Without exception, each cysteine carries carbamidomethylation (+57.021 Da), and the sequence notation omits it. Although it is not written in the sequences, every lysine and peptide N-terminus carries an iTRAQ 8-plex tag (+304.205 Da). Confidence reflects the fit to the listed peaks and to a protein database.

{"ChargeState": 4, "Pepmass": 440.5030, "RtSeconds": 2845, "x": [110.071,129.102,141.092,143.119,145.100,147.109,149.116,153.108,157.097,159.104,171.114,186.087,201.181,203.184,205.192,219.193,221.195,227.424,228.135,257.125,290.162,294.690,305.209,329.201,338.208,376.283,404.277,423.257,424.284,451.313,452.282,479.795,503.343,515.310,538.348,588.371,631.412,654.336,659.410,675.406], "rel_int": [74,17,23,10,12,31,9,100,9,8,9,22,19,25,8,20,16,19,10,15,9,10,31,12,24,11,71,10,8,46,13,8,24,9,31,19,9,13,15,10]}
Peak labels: 451.31 is y1, 538.35 is y2, 675.41 is y3, 338.21 is y3++, 423.26 is y5++, 479.80 is y6++, 452.28 is b1, 654.34 is b3, 329.20 is y3-H2O++, 424.28 is a1, 110.07 is immonium H, 305.21 is cleaved tag
Match: FSDFLGLHSK, 99%
Mods: only the fixed ones | Elemental formula: C68[13C]14H127N19[15N]2O21 | Calculated mass: 1757.9926 Da | Error: -5.5 ppm | Explained intensity: 34% | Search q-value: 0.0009 | Protein match: Sorting nexin-2 (SNX2, A0A8C2QX43) | Position in protein: 184-193 | Organism: Capra hircus | Observed mass: 1757.983 Da | Stretches of unproven order: S2-D3, G6-L7

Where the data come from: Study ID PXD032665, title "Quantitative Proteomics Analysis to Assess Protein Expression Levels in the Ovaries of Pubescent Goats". The material is from Capra hircus. Sample conditions: strain: Anhui white goat; material: ovary; itraq mix: prepubertal and pubertal ovaries. The digestion used trypsin. Tandem mass spectra were obtained on Q Exactive HF.